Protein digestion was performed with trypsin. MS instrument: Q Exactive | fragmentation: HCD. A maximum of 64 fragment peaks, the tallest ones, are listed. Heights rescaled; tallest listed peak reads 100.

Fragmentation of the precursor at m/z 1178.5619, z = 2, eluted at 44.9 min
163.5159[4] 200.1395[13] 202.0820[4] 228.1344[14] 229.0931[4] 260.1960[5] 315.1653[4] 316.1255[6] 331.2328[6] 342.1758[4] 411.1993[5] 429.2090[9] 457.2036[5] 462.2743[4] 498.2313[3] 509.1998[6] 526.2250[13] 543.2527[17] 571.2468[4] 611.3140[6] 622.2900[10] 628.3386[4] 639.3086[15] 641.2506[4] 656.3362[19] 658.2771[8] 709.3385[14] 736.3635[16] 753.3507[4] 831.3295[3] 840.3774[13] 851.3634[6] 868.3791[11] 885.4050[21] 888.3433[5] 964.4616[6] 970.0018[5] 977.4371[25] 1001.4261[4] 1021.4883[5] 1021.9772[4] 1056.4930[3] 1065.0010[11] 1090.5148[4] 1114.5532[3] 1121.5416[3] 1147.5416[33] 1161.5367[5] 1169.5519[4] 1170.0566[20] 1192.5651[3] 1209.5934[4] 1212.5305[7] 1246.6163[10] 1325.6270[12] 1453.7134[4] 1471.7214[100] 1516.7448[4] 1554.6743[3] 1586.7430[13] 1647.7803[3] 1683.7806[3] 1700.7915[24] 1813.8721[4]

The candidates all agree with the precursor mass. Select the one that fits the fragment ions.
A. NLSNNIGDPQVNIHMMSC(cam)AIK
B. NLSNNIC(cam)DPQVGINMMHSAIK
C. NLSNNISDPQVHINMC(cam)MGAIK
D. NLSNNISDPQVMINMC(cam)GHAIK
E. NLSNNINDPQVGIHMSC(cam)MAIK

NLSNNINDPQVGIHMSC(cam)MAIK, candidate E. Series b and y, matched ions: 19 for A, 13 for B, 13 for C, 13 for D and 27 for E.

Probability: 99%
Matched peaks: y2 at 260.20, y3 at 331.23, y4 at 462.27, y6 at 709.34, y7 at 840.38, y8 at 977.44, y9 at 1090.51, y10 at 1147.54, y11 at 1246.62, y13 at 1471.72, y13++ at 736.36, y14 at 1586.74, y15 at 1700.79, y16 at 1813.87, y17++ at 964.46, y18++ at 1021.49, y19++ at 1065.00, y20++ at 1121.54, b2 at 228.13, b3 at 315.17, b4 at 429.21, b5 at 543.25, b6 at 656.34, b8 at 885.41, b11 at 1209.59, b14 at 1516.74, b15 at 1647.78, y13-H2O at 1453.71, y19-NH3++ at 1056.49, b4-H2O at 411.20, b5-NH3 at 526.23, b6-NH3 at 639.31, b7-NH3 at 753.35, b8-NH3 at 868.38, b11-NH3 at 1192.57, a2 at 200.14, a6 at 628.34, prec-H2O++ at 1169.55, prec-NH3++ at 1170.06, internal SN at 202.08, internal NN at 229.09, internal SNN at 316.13, internal NNI at 342.18, internal NIND at 457.20